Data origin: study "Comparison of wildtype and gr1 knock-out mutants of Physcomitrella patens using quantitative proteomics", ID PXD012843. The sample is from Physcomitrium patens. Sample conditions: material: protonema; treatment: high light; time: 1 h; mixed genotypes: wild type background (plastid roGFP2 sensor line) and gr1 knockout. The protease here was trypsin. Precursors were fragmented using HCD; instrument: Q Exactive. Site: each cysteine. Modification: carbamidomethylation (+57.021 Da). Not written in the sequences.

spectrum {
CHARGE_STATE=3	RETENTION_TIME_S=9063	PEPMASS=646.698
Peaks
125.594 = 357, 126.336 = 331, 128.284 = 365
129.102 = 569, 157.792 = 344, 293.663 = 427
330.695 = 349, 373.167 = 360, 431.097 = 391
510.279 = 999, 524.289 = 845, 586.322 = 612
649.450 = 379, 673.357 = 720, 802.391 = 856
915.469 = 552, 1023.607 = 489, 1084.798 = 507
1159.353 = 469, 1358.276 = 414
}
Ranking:
1. IKLPESLELLESPEVNK	highly likely
Modified residues: none | Elemental formula: C87H148N20O29 | Calculated mass: 1937.0721 Da | Matched intensity: 41% | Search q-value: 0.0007 | Protein match: Lysine--tRNA ligase (LOC112281641, A0A2K1KMK5) | Organism: Physcomitrium patens
Marked peaks:
129.102	y1-H2O
293.663	y5^2+
586.322	y5
673.357	y6
802.391	y7
915.469	y8
1023.607	b9